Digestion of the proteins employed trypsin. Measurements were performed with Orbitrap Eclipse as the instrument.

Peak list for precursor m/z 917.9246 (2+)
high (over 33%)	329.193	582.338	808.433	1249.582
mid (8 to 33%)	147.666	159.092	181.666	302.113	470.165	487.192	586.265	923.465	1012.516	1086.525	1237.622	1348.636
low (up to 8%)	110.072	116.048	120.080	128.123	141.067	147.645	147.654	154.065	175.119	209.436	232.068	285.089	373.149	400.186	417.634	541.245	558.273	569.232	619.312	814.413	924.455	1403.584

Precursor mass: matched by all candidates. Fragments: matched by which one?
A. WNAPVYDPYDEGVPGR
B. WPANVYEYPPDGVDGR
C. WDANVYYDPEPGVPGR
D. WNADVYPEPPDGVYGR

Select C (WDANVYYDPEPGVPGR). b and y ions matched to peaks: 2 for A, 1 for B, 12 for C and 6 for D.

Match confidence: 99%
Ion assignments: 175.119 y(1); 329.193 y(3); 582.338 y(6); 808.433 y(8); 923.465 y(9); 1086.525 y(10); 1249.582 y(11); 1348.636 y(12); 302.113 b(2); 373.149 b(3); 487.192 b(4); 586.265 b(5); 470.165 b(4)-NH3; 569.232 b(5)-NH3; 400.186 internal-DANV; 159.092 W immonium